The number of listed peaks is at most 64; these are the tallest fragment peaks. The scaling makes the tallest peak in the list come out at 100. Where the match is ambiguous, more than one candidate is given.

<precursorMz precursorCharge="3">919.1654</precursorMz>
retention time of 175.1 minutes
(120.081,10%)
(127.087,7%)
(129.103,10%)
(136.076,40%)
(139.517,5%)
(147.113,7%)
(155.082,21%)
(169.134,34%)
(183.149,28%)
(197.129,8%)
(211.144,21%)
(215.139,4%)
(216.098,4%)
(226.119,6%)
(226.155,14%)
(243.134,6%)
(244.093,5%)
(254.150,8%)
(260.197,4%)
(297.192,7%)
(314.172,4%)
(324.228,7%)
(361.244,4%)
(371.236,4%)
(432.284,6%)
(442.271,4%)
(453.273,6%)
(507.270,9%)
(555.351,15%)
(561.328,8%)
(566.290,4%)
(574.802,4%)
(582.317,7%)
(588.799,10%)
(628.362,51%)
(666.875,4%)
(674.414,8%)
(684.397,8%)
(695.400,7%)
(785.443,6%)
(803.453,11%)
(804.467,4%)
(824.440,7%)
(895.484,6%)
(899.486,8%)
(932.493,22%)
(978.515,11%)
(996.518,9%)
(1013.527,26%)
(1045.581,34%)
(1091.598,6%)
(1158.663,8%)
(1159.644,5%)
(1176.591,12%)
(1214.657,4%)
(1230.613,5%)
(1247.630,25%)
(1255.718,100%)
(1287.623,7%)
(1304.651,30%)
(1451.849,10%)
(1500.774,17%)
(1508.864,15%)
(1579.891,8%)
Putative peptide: KLEAIETNNYAGPVPILEEIEATIK, 0.99
Elemental formula: C124H203N29O41
Theoretical neutral mass: 2754.4691 Da
Precursor error: +1.9 ppm
Bonds covered: 20 of 24
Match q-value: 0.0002
Source protein: Gamma-glutamylcyclotransferase (GGCT, A0A8V0YXP4)
Order not shown by the fragments: K1-A4, P13-V14
Identified fragments:
- 147.113: y1
- 260.197: y2
- 361.244: y3
- 432.284: y4
- 561.328: y5
- 674.414: y6
- 803.453: y7
- 932.493: y8
- 1045.581: y9
- 1158.663: y10
- 1255.718: y11
- 628.362: y11++
- 1451.849: y13
- 1508.864: y14
- 1579.891: y15
- 442.271: b4
- 555.351: b5
- 684.397: b6
- 785.443: b7
- 899.486: b8
- 1013.527: b9
- 507.270: b9++
- 1176.591: b10
- 588.799: b10++
- 1247.630: b11
- 1304.651: b12
- 1500.774: b14
- 129.103: y1-H2O
- 1230.613: b11-NH3
- 1287.623: b12-NH3
- 127.087: internal-GP-CO
- 155.082: internal-GP
- 169.134: internal-PV-CO
- 183.149: internal-PI-CO
- 197.129: internal-PV
- 211.144: internal-PI
- 215.139: internal-TI
- 216.098: internal-TN
- 226.119: internal-AGP
- 243.134: internal-LE
- 254.150: internal-GPV
- 314.172: internal-LEA
- 324.228: internal-PIL
- 453.273: internal-PILE
- 582.317: internal-PILEE
- 695.400: internal-PILEEI
- 136.076: imm. Y

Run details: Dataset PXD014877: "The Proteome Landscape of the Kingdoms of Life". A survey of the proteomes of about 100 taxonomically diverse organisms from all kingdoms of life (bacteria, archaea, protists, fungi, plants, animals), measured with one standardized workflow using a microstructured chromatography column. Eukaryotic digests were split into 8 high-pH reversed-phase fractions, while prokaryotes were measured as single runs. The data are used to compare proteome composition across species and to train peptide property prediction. Sample conditions: organism: Gallus gallus; fraction: high-pH fraction 7. Protease for the digest: trypsin. These are HCD spectra acquired on Q Exactive.